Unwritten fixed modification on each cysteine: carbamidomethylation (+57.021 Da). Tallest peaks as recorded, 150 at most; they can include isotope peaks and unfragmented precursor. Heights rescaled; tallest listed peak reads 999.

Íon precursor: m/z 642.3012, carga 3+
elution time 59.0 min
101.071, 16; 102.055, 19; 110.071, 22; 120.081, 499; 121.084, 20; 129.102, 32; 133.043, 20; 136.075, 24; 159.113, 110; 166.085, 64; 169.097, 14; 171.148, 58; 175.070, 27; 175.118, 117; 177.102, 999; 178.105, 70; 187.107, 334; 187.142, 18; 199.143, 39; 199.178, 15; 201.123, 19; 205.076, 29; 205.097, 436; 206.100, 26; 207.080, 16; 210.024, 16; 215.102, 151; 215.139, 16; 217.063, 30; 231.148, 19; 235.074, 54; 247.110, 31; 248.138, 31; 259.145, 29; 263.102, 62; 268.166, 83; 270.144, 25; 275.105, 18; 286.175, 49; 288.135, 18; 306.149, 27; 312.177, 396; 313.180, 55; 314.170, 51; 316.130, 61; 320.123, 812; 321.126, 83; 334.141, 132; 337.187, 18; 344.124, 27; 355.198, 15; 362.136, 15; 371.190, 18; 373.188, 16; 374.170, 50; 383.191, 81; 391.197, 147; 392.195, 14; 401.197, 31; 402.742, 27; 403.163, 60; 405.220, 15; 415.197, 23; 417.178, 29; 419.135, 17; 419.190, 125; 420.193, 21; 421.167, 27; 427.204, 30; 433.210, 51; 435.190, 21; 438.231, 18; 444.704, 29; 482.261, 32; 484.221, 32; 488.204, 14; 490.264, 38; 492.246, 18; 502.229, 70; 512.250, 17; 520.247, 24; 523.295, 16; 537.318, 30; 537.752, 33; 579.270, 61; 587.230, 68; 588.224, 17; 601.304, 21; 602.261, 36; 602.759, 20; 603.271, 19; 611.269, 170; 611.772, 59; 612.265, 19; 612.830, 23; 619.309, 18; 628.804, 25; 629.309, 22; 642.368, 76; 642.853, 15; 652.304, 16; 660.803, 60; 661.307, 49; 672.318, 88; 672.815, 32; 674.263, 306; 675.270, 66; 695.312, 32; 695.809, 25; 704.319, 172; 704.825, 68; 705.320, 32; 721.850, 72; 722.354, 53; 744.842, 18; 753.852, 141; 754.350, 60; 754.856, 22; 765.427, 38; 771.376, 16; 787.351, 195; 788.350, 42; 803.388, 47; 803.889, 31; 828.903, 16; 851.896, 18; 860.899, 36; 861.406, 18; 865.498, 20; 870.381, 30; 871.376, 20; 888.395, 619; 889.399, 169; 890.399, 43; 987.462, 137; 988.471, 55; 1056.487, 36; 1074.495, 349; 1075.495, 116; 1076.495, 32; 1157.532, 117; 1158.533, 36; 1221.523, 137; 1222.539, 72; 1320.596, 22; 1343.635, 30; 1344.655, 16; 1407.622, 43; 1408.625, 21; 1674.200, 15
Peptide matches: {"GFDVVSVM[Oxidation]SVTLSCDHR": 0.99}
Formula: C80H129N23O28S2 | Order not shown by the fragments: G1-F2
Matched peaks:
177.102 a2
320.123 b3
888.395 y7
120.081 imm F
205.097 b2
312.177 y2
1074.495 y9
187.107 internal VS
674.263 y5
787.351 y6
704.319 y12^2
611.269 y10^2
889.399 y7+i
215.102 internal DV
391.197 a4
753.852 y13^2
1221.523 y10
987.462 y8
334.141 internal SVM[Oxidation]
419.190 b4
1157.532 y10-64
175.118 y1
1075.495 y9+i
159.113 internal VS-28
672.318 y12-64^2
321.126 b3+i
268.166 internal VVS-18
721.850 y13-64^2
1222.539 y10+i
178.105 a2+i
587.230 y4
704.825 y12^2+i
675.270 y5+i
263.102 internal FD
316.130 internal SVM[Oxidation]-18
579.270 y10-64^2
754.350 y13^2+i
660.803 y11^2
611.772 y10^2+i
171.148 internal VV-28
988.471 y8+i
313.180 y2+i
235.074 internal M[Oxidation]S
722.354 y13-64^2+i
314.170 internal DVV
433.210 internal VSVM[Oxidation]
286.175 internal VVS
661.307 y11^2+i
803.388 y14^2
890.399 y7+2i
1407.622 y12
788.350 y6+i
199.143 internal VV
1158.533 y10-64+i
602.261 y10-18^2
1056.487 y9-18
860.899 y15^2
537.752 y9^2
695.312 y12-18^2
1076.495 y9+2i
705.320 y12^2+2i
672.815 y12-64^2+i
247.110 internal VM[Oxidation]
803.889 y14^2+i
401.197 internal DVVS
870.381 y7-18
217.063 internal M[Oxidation]S-18
427.204 y3
1343.635 y12-64
444.704 y7^2
421.167 internal SVM[Oxidation]S
206.100 b2+i
695.809 y12-18^2+i
628.804 y11-64^2
754.856 y13^2+2i
1320.596 y11
110.071 imm H
629.309 y11-64^2+i
420.193 b4+i
435.190 internal M[Oxidation]SVT
1408.625 y12+i
602.759 y10-18^2+i
121.084 imm F+i
871.376 y7-18+i
133.043 imm C(cam)
201.123 internal VT
612.265 y10^2+2i
861.406 y15^2+i
851.896 y15-18^2
187.142 internal TL-28
744.842 y13-18^2
588.224 y4+i
828.903 y15-64^2
215.139 internal TL
207.080 internal M[Oxidation]S-28
1344.655 y12-64+i
392.195 a4+i
169.097 internal VS-18

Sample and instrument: The study's record names Mus musculus and Rattus norvegicus. Experimental condition: material: brain plasma membrane-enriched fraction; genotype: TRPC1 knockout; treatment: affinity purification with anti-TRPC1 antibodies (1A+1B); extract: solubilised in ComplexioLyte CL-91. The digest was prepared with trypsin.